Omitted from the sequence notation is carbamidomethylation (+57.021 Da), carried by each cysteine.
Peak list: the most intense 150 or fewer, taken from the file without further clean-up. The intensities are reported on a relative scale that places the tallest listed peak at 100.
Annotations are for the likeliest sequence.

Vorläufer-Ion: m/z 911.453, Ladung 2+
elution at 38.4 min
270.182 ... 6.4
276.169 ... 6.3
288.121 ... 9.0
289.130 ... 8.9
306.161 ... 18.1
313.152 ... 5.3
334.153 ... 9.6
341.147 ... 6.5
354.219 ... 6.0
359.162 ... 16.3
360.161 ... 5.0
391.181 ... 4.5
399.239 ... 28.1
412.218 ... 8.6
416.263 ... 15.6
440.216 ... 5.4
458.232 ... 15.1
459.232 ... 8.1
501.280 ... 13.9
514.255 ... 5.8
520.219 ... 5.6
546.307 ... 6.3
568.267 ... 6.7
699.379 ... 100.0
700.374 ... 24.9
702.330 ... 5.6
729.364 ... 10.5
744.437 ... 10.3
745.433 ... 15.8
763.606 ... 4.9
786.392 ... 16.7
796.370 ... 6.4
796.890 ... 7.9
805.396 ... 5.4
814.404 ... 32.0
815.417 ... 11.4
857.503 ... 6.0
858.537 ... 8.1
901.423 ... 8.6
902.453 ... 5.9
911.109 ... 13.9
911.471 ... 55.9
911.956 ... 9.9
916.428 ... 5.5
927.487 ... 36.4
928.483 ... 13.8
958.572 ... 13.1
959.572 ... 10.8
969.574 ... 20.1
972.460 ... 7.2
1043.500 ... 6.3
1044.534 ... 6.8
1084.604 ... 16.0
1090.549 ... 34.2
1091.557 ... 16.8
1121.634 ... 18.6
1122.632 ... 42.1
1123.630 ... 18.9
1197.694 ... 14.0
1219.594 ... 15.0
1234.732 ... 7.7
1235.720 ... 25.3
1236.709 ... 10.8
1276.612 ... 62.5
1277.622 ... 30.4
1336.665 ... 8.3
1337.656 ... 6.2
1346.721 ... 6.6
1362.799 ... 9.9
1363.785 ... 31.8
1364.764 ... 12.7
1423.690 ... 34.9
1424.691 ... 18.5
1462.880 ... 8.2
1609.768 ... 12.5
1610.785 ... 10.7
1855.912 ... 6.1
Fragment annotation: 306.161: WF-28 internal, 334.153: WF internal, 399.239: b3, 416.263: y3, 514.255: y4-17, 520.219: WFGE internal, 546.307: b4, 699.379: y6, 796.370: y13-18^2, 805.396: y13^2, 814.404: y7, 902.453: precursor-18^2, 927.487: y8, 928.483: y8 M+1, 1090.549: y9, 1091.557: y9 M+1, 1219.594: y10, 1276.612: y11, 1277.622: y11 M+1, 1423.690: y12, 1424.691: y12 M+1, 1609.768: y13, 1610.785: y13 M+1
Peptide candidates:
1) IVWFGEYLDPADIQR [90%]
Calculated monoisotopic mass: 1820.9097 Da
Share of listed intensity explained: 44%
Bonds covered: 9 of 14
Taxon: Myxococcus xanthus
Neutral mass: 1820.891 Da
Peptide ends: one end was not made by the enzyme
Order not shown by the fragments: I1-V2, P10-D12, I13-R15

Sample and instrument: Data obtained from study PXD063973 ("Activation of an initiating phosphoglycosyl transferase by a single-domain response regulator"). The material is from Myxococcus xanthus DK 1622. Conditions of this sample: strain: DK1622 background; material: cells. Digestion: trypsin. For these measurements the instrument was Orbitrap Exploris 480 and fragmentation was done by HCD.